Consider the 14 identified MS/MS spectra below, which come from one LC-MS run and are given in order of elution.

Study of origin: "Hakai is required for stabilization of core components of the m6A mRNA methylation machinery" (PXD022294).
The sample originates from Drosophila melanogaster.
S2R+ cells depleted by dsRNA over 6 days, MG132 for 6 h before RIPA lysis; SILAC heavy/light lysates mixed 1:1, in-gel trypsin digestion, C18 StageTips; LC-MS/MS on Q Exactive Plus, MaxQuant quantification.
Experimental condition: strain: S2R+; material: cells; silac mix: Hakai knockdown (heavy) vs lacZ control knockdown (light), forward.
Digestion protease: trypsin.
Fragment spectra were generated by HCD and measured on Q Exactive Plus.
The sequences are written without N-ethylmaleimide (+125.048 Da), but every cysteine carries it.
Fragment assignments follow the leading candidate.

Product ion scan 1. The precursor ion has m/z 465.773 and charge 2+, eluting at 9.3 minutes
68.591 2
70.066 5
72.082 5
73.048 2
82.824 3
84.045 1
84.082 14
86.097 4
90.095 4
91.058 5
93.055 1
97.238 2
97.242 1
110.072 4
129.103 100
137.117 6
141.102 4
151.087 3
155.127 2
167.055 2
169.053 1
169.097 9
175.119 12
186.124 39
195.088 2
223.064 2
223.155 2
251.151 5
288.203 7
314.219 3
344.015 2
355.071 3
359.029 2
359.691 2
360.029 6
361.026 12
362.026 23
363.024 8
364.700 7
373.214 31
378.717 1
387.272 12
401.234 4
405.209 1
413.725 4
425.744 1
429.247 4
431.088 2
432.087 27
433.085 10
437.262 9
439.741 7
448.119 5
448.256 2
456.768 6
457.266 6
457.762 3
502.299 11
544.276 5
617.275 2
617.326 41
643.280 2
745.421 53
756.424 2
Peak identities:
mz,ion
175.119,y1+
288.203,y2+
387.272,y3+
502.299,y4+
617.326,y5+
745.421,y6+
373.214,y6++
437.262,y7++
186.124,b2+
314.219,b3+
429.247,b4+
544.276,b5+
756.424,b7+
378.717,b7++
364.700,y6-NH3++
169.097,b2-NH3+
456.768,precursor-H2O++
72.082,imm. V
84.082,imm. K-NH3
86.097,imm. L/I
457.266,precursor-H2O++ isotope
Leading candidate: GKKDDVLR (firm, 99%)
PTMs: none
Theoretical neutral mass: 929.5294 Da
Bond coverage: 7 of 7
Protein's organism: Drosophila melanogaster
Stretches of unproven order: none

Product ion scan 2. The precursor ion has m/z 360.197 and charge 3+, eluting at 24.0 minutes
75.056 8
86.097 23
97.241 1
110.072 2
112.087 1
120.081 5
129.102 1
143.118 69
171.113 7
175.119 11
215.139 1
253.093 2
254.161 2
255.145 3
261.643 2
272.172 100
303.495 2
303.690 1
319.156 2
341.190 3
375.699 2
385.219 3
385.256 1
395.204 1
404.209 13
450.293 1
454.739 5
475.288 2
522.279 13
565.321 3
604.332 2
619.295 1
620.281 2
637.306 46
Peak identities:
mz,ion
175.119,y1+
272.172,y2+
454.739,y7++
303.495,y7+++
341.190,y8+++
171.113,b2+
404.209,b7++
254.161,y2-H2O+
255.145,y2-NH3+
395.204,b7-H2O++
143.118,a2+
253.093,internal-DH
385.219,internal-IRD
522.279,internal-DHIR
86.097,imm. L/I
110.072,imm. H
112.087,imm. R-NH3
Leading candidate: GIDHIRDPR (good, 90%)
PTMs: none
Theoretical neutral mass: 1077.5679 Da
Bond coverage: 4 of 8
Protein's organism: Drosophila melanogaster
Stretches of unproven order: D3-D7

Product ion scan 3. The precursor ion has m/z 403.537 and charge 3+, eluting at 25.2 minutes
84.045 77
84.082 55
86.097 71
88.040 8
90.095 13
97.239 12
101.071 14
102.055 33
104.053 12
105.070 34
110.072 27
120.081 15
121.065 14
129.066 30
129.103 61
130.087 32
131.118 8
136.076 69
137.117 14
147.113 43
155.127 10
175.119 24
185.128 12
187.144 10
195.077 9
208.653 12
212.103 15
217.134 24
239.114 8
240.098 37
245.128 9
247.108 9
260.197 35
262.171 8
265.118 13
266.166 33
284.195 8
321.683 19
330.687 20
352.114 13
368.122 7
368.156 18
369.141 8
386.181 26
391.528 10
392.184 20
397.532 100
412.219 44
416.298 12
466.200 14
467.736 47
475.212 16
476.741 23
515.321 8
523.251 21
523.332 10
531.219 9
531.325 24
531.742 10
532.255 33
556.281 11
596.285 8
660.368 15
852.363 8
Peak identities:
mz,ion
147.113,y1+
260.197,y2+
416.298,y3+
208.653,y3++
531.325,y4+
266.166,y4++
660.368,y5+
330.687,y5++
412.219,y6++
476.741,y7++
531.742,b8++
129.103,y1-H2O+
130.087,y1-NH3+
321.683,y5-H2O++
467.736,y7-H2O++
532.255,y8-NH3++
239.114,b2-H2O+
240.098,b2-NH3+
368.156,b3-H2O+
369.141,b3-NH3+
531.219,b4-H2O+
466.200,b7-H2O++
101.071,a1+
397.532,precursor-H2O+++
84.045,imm. E-H2O
84.082,imm. K-NH3
86.097,imm. L/I
88.040,imm. D
102.055,imm. E
136.076,imm. Y
Leading candidate: QQEYEDRLK (firm, 99%)
PTMs: none
Theoretical neutral mass: 1207.5833 Da
Bond coverage: 7 of 8
Stretches of unproven order: none

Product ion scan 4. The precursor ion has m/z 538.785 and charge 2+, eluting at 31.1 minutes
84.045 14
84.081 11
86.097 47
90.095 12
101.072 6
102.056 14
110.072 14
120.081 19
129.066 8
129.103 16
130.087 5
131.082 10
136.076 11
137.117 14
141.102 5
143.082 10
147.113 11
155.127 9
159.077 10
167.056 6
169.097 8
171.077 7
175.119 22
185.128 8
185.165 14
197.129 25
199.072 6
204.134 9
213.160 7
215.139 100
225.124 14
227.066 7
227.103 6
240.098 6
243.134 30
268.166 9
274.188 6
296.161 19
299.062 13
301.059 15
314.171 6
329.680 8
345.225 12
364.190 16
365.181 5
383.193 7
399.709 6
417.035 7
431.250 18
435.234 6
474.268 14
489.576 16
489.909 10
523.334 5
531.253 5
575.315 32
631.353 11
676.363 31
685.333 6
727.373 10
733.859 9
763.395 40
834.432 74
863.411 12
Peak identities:
mz,ion
175.119,y1+
274.188,y2+
345.225,y3+
474.268,y4+
575.315,y5+
676.363,y6+
763.395,y7+
834.432,y8+
243.134,b2+
314.171,b3+
329.680,y6-H2O++
225.124,b2-H2O+
296.161,b3-H2O+
383.193,b4-H2O+
102.056,a1+
215.139,a2+
131.082,internal-AS-CO
159.077,internal-AS
185.128,internal-IA
84.045,imm. E-H2O
86.097,imm. L/I
Leading candidate: EIASTTEAVR (firm, 99%)
PTMs: none
Theoretical neutral mass: 1075.5510 Da
Bond coverage: 8 of 9
Protein's organism: Drosophila melanogaster
Stretches of unproven order: E1-I2

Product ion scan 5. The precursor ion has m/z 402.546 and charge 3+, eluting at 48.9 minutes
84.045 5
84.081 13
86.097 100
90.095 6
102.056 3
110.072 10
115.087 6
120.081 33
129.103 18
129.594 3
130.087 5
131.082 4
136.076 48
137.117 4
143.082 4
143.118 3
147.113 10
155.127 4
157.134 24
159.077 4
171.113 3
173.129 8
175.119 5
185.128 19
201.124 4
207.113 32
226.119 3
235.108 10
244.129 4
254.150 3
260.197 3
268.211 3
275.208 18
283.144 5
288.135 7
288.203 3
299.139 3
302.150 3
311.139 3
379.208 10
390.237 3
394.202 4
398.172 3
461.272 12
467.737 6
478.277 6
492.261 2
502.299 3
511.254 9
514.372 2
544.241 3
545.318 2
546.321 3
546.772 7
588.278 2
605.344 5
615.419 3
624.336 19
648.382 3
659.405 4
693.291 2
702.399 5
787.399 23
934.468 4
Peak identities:
mz,ion
147.113,y1+
275.208,y2+
390.237,y3+
461.272,y4+
624.336,y5+
787.399,y6+
394.202,y6++
934.468,y7+
467.737,y7++
511.254,y8++
546.772,y9++
185.128,b2+
129.103,y1-H2O+
130.087,y1-NH3+
129.594,y2-NH3++
254.150,b3-H2O+
157.134,a2+
131.082,internal-AS-CO
159.077,internal-AS
207.113,internal-SF-CO
235.108,internal-SF
244.129,internal-DK
283.144,internal-FY-CO
311.139,internal-FY
398.172,internal-SFY
84.081,imm. K-NH3
86.097,imm. L/I
120.081,imm. F
136.076,imm. Y
Leading candidate: LASFYYADKK (firm, 99%)
PTMs: none
Theoretical neutral mass: 1204.6128 Da
Bond coverage: 9 of 9
Protein's organism: Drosophila melanogaster
Stretches of unproven order: none

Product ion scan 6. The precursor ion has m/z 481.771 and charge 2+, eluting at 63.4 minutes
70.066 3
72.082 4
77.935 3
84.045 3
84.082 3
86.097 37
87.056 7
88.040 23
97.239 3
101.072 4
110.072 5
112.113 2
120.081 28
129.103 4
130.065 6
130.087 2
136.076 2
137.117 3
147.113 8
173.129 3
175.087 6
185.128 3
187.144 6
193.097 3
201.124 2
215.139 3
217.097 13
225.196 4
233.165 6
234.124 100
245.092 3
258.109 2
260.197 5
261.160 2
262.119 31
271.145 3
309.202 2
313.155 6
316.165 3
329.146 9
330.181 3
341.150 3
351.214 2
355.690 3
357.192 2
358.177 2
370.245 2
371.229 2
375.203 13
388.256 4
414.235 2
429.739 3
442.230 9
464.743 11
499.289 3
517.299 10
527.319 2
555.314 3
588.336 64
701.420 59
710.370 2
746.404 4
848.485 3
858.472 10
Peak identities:
mz,ion
147.113,y1+
260.197,y2+
388.256,y3+
517.299,y4+
588.336,y5+
701.420,y6+
351.214,y6++
848.485,y7+
262.119,b2+
375.203,b3+
129.103,y1-H2O+
130.087,y1-NH3+
370.245,y3-H2O+
371.229,y3-NH3+
499.289,y4-H2O+
245.092,b2-NH3+
357.192,b3-H2O+
358.177,b3-NH3+
87.056,a1+
234.124,a2+
185.128,internal-IA
233.165,internal-FI-CO
258.109,internal-EQ
261.160,internal-FI
329.146,internal-AEQ
442.230,internal-IAEQ
84.045,imm. E-H2O
84.082,imm. K-NH3
86.097,imm. L/I
101.072,imm. Q
120.081,imm. F
Leading candidate: NFIAEQIK (firm, 99%)
PTMs: none
Theoretical neutral mass: 961.5233 Da
Bond coverage: 7 of 7
Protein's organism: Drosophila melanogaster
Stretches of unproven order: none

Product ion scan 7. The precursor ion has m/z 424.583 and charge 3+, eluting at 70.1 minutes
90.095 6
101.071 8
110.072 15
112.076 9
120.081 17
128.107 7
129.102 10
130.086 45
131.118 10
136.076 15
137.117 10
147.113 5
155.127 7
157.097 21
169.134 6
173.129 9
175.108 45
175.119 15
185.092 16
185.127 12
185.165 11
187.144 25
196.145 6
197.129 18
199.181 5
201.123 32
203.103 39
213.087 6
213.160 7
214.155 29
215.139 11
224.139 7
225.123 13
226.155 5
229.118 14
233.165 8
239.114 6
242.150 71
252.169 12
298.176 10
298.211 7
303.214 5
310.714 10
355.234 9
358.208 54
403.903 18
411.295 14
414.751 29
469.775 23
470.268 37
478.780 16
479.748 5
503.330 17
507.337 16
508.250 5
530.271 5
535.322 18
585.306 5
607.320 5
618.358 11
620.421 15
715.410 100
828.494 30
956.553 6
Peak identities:
mz,ion
175.119,y1+
303.214,y2+
503.330,y4+
252.169,y4++
618.358,y5+
715.410,y6+
358.208,y6++
828.494,y7+
414.751,y7++
956.553,y8+
478.780,y8++
535.322,y9++
203.103,b2+
469.775,y8-H2O++
470.268,y8-NH3++
185.092,b2-H2O+
298.176,b3-H2O+
175.108,a2+
173.129,internal-SL-CO
187.144,internal-TI-CO
197.129,internal-TI-H2O
201.123,internal-SL
213.087,internal-PD
214.155,internal-IQ-CO
215.139,internal-TI
242.150,internal-IQ
355.234,internal-IQL
101.071,imm. Q
Leading candidate: TTIQLPDSLKR (firm, 99%)
PTMs: none
Theoretical neutral mass: 1270.7245 Da
Bond coverage: 8 of 10
Protein's organism: Drosophila melanogaster
Stretches of unproven order: S8-L9

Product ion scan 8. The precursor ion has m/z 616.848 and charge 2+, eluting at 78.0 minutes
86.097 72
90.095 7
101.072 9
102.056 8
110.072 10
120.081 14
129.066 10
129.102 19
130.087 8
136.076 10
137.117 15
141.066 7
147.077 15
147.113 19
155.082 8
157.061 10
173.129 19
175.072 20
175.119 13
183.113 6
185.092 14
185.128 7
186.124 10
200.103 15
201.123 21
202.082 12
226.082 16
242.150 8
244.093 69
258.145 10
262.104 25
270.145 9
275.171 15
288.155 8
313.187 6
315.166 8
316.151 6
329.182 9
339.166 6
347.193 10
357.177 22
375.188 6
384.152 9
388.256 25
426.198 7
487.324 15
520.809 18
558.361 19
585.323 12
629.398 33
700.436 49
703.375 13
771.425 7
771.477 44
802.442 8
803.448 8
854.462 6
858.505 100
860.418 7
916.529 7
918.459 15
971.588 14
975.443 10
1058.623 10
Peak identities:
mz,ion
147.113,y1+
275.171,y2+
388.256,y3+
487.324,y4+
558.361,y5+
629.398,y6+
700.436,y7+
771.477,y8+
858.505,y9+
971.588,y10+
1058.623,y11+
175.072,b2+
262.104,b3+
375.188,b4+
129.102,y1-H2O+
130.087,y1-NH3+
258.145,y2-NH3+
520.809,y11-H2O++
157.061,b2-H2O+
244.093,b3-H2O+
357.177,b4-H2O+
147.077,a2+
347.193,a4+
173.129,internal-SL-CO
183.113,internal-SL-H2O
201.123,internal-SL
242.150,internal-LQ
270.145,internal-SSL-H2O
288.155,internal-SSL
313.187,internal-AAAV
86.097,imm. L/I
101.072,imm. Q
Leading candidate: SSSLSAAAAVLQK (firm, 99%)
PTMs: none
Theoretical neutral mass: 1231.6772 Da
Bond coverage: 11 of 12
Protein's organism: Drosophila melanogaster
Stretches of unproven order: none

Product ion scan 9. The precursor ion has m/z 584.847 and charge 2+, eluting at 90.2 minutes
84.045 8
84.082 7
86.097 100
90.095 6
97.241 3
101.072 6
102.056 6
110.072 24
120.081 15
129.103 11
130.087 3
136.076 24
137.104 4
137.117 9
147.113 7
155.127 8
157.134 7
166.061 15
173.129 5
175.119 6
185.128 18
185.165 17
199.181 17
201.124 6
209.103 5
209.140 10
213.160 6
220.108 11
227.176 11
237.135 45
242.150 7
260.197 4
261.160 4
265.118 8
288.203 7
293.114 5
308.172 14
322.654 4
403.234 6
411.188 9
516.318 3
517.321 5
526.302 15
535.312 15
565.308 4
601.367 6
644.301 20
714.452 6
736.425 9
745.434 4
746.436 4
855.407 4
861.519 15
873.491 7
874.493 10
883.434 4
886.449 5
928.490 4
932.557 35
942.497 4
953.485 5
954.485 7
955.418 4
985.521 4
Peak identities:
mz,ion
175.119,y1+
288.203,y2+
601.367,y5+
714.452,y6+
861.519,y7+
932.557,y8+
535.312,y9++
237.135,b2+
308.172,b3+
526.302,y9-H2O++
209.140,a2+
157.134,internal-IA-CO
185.128,internal-IA
199.181,internal-II-CO
209.103,internal-HA
227.176,internal-II
261.160,internal-FI
84.045,imm. E-H2O
86.097,imm. L/I
102.056,imm. E
110.072,imm. H
120.081,imm. F
Leading candidate: VHAFIIAELR (firm, 99%)
PTMs: none
Theoretical neutral mass: 1167.6764 Da
Bond coverage: 7 of 9
Protein's organism: Drosophila melanogaster
Stretches of unproven order: I6-E8

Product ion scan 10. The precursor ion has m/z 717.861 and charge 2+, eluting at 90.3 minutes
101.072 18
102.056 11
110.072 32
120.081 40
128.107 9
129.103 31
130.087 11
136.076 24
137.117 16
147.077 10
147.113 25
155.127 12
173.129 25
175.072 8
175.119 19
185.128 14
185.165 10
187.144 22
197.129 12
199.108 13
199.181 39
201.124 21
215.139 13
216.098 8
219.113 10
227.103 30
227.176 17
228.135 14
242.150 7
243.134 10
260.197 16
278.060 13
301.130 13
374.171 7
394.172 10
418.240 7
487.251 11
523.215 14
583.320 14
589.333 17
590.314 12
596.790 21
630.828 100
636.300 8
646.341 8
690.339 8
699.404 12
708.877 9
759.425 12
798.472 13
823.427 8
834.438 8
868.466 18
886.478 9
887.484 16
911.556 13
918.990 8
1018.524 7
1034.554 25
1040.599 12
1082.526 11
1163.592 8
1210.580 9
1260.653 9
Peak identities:
mz,ion
147.113,y1+
260.197,y2+
646.341,y5+
759.425,y6+
887.484,y7+
1034.554,y8+
1163.592,y9+
1260.653,y10+
630.828,y10++
175.072,b2+
129.103,y1-H2O+
130.087,y1-NH3+
147.077,a2+
374.171,internal-PEF
101.072,imm. Q
102.056,imm. E
120.081,imm. F
Leading candidate: SSPEFQLQEELK (firm, 99%)
PTMs: none
Theoretical neutral mass: 1433.7038 Da
Bond coverage: 8 of 11
Protein's organism: Drosophila melanogaster
Stretches of unproven order: Q8-E10

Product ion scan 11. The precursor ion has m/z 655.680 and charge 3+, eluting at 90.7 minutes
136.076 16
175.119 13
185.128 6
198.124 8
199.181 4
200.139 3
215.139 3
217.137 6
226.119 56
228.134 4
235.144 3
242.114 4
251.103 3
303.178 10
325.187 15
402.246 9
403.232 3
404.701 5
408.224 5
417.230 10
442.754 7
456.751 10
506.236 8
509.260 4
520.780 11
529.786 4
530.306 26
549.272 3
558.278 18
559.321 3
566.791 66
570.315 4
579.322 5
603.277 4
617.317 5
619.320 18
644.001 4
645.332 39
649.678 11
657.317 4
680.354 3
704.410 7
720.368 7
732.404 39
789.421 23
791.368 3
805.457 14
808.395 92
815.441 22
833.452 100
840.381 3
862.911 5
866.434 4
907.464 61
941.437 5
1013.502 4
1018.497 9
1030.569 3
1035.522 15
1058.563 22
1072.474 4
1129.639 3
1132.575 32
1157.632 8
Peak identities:
mz,ion
175.119,y1+
303.178,y2+
402.246,y3+
530.306,y4+
645.332,y5+
808.395,y6+
404.701,y6++
907.464,y7+
1035.522,y8+
1132.575,y9+
566.791,y9++
617.317,y10++
506.236,b4+
619.320,b5+
732.404,b6+
833.452,b7+
417.230,b7++
1058.563,b9+
529.786,b9++
1157.632,b10+
579.322,b10++
791.368,y6-NH3+
1018.497,y8-NH3+
509.260,y8-H2O++
558.278,y9-NH3++
815.441,b7-H2O+
408.224,b7-H2O++
456.751,b8-H2O++
520.780,b9-H2O++
570.315,b10-H2O++
704.410,a6+
805.457,a7+
1030.569,a9+
1129.639,a10+
649.678,precursor-H2O+++
198.124,internal-PQ-CO
200.139,internal-QV-CO
215.139,internal-LT
226.119,internal-PQ
228.134,internal-QV
325.187,internal-PQV
603.277,internal-PQVYD
136.076,imm. Y
Leading candidate: GRYELLTPQVYDQVQR (firm, 99%)
PTMs: none
Theoretical neutral mass: 1964.0116 Da
Bond coverage: 12 of 15
Protein's organism: Drosophila melanogaster
Stretches of unproven order: G1-E4

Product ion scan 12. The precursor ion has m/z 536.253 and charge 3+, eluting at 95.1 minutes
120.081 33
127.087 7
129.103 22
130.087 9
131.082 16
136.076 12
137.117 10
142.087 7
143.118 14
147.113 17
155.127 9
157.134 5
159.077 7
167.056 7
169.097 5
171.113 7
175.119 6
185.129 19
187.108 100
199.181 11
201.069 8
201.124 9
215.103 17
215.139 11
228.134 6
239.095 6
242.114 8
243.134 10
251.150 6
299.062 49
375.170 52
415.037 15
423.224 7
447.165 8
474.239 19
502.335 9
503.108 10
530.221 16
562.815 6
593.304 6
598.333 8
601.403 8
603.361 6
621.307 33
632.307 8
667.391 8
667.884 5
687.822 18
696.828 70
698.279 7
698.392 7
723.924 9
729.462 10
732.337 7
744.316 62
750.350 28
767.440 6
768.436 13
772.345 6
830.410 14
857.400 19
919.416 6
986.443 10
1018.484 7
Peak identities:
mz,ion
147.113,y1+
375.170,y2+
474.239,y3+
621.307,y4+
750.350,y5+
632.307,y9++
696.828,y10++
215.103,b2+
744.316,b6+
857.400,b7+
986.443,b8+
129.103,y1-H2O+
130.087,y1-NH3+
732.337,y5-H2O+
687.822,y10-H2O++
242.114,b4-NH3++
187.108,a2+
215.139,internal-IE-CO
243.134,internal-IE
530.221,internal-ERED
120.081,imm. F
Leading candidate: DVEREDIEFVCK (firm, 99%)
PTMs: only the fixed ones
Theoretical neutral mass: 1605.7345 Da
Bond coverage: 8 of 11
Protein's organism: Drosophila melanogaster
Stretches of unproven order: D1-V2, R4-D6

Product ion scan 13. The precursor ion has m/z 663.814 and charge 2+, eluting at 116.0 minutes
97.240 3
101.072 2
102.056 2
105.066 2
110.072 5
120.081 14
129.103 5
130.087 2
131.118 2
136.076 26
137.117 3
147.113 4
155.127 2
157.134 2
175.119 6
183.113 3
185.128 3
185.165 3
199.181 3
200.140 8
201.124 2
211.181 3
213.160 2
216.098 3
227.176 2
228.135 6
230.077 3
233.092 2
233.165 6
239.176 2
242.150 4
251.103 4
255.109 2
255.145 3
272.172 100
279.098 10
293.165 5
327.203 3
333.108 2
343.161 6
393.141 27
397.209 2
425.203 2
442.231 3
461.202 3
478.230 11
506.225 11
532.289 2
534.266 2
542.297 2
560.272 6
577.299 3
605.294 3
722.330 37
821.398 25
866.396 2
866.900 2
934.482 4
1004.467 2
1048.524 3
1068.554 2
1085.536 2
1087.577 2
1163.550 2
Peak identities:
mz,ion
175.119,y1+
272.172,y2+
534.266,y4+
722.330,y6+
821.398,y7+
934.482,y8+
1048.524,y9+
1163.550,y10+
279.098,b2+
393.141,b3+
506.225,b4+
605.294,b5+
255.145,y2-NH3+
251.103,a2+
478.230,a4+
577.299,a5+
185.165,internal-LV-CO
200.140,internal-NL-CO
213.160,internal-LV
228.135,internal-NL
230.077,internal-DN
327.203,internal-NLV
343.161,internal-DNL
442.231,internal-DNLV
120.081,imm. F
136.076,imm. Y
Leading candidate: YDNLVGMFDPR (firm, 99%)
PTMs: none
Theoretical neutral mass: 1325.6074 Da
Bond coverage: 8 of 10
Protein's organism: Drosophila melanogaster
Stretches of unproven order: G6-M7, F8-D9

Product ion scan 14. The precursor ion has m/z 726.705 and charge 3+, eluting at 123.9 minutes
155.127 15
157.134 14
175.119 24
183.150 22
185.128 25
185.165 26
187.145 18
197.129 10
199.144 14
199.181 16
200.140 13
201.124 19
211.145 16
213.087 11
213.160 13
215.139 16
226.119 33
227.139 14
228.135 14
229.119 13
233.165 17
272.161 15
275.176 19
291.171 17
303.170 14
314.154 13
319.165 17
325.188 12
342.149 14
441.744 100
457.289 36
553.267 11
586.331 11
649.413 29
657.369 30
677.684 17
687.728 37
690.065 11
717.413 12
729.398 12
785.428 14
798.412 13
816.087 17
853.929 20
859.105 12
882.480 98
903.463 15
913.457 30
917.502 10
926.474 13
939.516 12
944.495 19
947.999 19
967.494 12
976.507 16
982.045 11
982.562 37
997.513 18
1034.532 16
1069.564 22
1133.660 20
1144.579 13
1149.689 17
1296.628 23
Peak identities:
mz,ion
175.119,y1+
457.289,y4+
586.331,y5+
657.369,y6+
785.428,y7+
882.480,y8+
441.744,y8++
997.513,y9+
1144.579,y10+
853.929,y16++
903.463,y17++
967.494,y18++
677.684,y19+++
729.398,b7+
1034.532,b10+
1296.628,b12+
798.412,b8-H2O+
325.188,internal-PQV
Leading candidate: FPQVSGISFAFDPQAEPGKR (firm, 99%)
PTMs: none
Theoretical neutral mass: 2177.0906 Da
Bond coverage: 13 of 19
Protein's organism: Drosophila melanogaster
Stretches of unproven order: S5-I7, S8-A10, P17-K19